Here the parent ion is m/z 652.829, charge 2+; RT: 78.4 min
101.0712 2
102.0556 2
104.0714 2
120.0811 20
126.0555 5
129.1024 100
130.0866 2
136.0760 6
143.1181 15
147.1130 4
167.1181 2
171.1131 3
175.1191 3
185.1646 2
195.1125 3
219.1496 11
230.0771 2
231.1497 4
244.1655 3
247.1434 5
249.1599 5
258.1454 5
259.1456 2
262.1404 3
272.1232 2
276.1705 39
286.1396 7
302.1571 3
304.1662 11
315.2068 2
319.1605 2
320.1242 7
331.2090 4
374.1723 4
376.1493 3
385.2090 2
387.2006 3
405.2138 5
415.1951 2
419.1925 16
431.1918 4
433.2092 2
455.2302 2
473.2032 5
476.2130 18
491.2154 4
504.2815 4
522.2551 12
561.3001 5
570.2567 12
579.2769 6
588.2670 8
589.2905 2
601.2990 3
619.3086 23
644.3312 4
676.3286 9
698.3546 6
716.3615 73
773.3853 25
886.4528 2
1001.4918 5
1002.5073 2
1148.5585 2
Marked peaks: a1 129.1024; y6 716.3615; a2 276.1705; y5 619.3086; imm. F 120.0811; b4 476.2130; b3 419.1925; internal GI-CO 143.1181; y4 522.2551; internal PPPYD 570.2567; b2 304.1662; internal FDG 320.1242; internal DGI 286.1396; y6-H2O 698.3546; imm. Y 136.0760; internal PPYD 473.2032; a5 561.3001; y9 1001.4918; y1 147.1130; y5-H2O 601.2990; y2 262.1404; internal PP 195.1125; internal PYD 376.1493; internal GI 171.1131; internal PPPY 455.2302; y1-NH3 130.0866; internal PP-CO 167.1181; y10 1148.5585; internal FDGI 433.2092; b5 589.2905
Candidate: (cam)-VFDGIPPPYDK
Est. probability: 0.90
Also possible: none
Elemental formula: C62H89N13O18; Monoisotopic mass: 1303.6449 Da; Matched intensity: 74%; Bonds covered: 9 of 10; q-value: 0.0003; Order taken from the database: P8-Y9

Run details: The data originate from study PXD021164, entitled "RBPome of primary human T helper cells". Species of origin: Homo sapiens. Experimental condition: material: CD4+ T helper cells (TH0 culture); treatment: UV crosslinking; extract: oligo-dT RNA interactome capture eluate, RNase treated. The digest was prepared with trypsin. Tandem mass spectra were obtained on Q Exactive HF by means of HCD fragmentation.